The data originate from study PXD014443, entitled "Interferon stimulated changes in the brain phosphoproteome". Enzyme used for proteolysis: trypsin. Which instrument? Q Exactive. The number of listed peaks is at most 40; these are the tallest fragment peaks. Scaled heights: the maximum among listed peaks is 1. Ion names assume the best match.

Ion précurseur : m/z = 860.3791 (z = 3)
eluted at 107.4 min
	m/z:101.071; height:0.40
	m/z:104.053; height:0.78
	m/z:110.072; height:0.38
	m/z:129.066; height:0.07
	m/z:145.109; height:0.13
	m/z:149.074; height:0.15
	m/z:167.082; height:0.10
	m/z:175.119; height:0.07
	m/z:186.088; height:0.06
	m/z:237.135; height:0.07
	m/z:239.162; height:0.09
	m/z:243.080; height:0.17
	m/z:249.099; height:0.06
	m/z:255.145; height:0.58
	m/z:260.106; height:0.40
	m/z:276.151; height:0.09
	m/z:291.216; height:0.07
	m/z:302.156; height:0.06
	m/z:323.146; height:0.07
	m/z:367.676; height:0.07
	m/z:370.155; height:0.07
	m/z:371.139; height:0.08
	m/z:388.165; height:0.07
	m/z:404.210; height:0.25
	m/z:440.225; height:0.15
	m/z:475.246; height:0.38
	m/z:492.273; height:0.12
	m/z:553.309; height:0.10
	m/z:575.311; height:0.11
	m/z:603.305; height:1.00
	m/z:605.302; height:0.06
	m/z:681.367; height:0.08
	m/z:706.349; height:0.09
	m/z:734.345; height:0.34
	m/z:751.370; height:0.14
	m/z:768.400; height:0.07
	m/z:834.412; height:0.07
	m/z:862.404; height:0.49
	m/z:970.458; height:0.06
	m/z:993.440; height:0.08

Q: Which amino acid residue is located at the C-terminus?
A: It is valine (V).

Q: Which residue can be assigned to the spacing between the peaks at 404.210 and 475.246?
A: Measured gap 71.036 versus residue mass 71.037: a match to alanine (A).

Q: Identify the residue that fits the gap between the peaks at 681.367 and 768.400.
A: Peak-to-peak difference 87.033; matches serine (S), residue mass 87.032.

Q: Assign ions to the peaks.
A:
y2: 255.145
y4: 440.225
y5: 553.309
y7: 681.367
y8: 768.400
y10: 970.458
b1: 276.151
b2: 404.210
b3: 475.246
b4: 603.305
b5: 734.345
b6: 862.404
b7: 993.440
y2-H2O: 237.135
y8-NH3: 751.370
a4: 575.311
a5: 706.349
a6: 834.412
int GA: 129.066
int QG: 186.088
int QM: 260.106
int GQH: 323.146
int QMQ: 388.165
Imm-Q: 101.071
Imm-M: 104.053
Imm-H: 110.072
intact tag: 145.109

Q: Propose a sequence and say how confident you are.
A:
#1 (itraq4)-MQAQMQMQMQGGDSDSGALGQHV (high)

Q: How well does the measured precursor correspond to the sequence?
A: The m/z calculates to 860.3791, so the error is 0.0 ppm.